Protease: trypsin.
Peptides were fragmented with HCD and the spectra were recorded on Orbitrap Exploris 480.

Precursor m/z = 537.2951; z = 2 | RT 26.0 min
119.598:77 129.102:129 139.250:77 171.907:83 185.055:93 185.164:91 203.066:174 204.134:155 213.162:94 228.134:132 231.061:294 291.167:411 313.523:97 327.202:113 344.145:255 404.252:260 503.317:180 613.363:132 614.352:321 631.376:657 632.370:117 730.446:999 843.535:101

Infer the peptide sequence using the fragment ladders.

The precursor is at m/z 537.2951, its charge is 2+, and its neutral mass is 1072.576 Da.

y ladder from the C-terminus, baseline water + proton = 19.018:
y2 204.134: +185.116 = possibly G + K
y3 291.167: +87.033 = S
y4 404.252: +113.085 = L/I
y5 503.317: +99.065 = V
y6 631.376: +128.059 = Q
y7 730.446: +99.070 = V
y8 843.535: +113.089 = L/I
What remains between the final y ion and the whole peptide (MH+)? 230.05 = perhaps D + D

b series, read from the N-terminus, starting from a proton (1.007):
b2 231.061: +230.054 = perhaps D + D
b3 344.145: +113.084 = L/I

What the steps support is (230.054 Da)LVQVLS(185.116 Da); they leave the rest open. Each L may be isoleucine.

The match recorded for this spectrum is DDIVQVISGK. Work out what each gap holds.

230.054 Da is DD, whose residues add up to 230.054.
185.116 Da is GK, whose residues add up to 185.116.
Peptide mass: 1072.576 Da (calculated).

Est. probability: 99%
Labelled peaks: y2 204.134, y3 291.167, y4 404.252, y5 503.317, y6 631.376, y7 730.446, y8 843.535, b2 231.061, b3 344.145, y1-H2O 129.102, y6-H2O 613.363, y6-NH3 614.352, a2 203.066, internal IV-CO 185.164, internal IV 213.162, internal VQ 228.134, internal VQV 327.202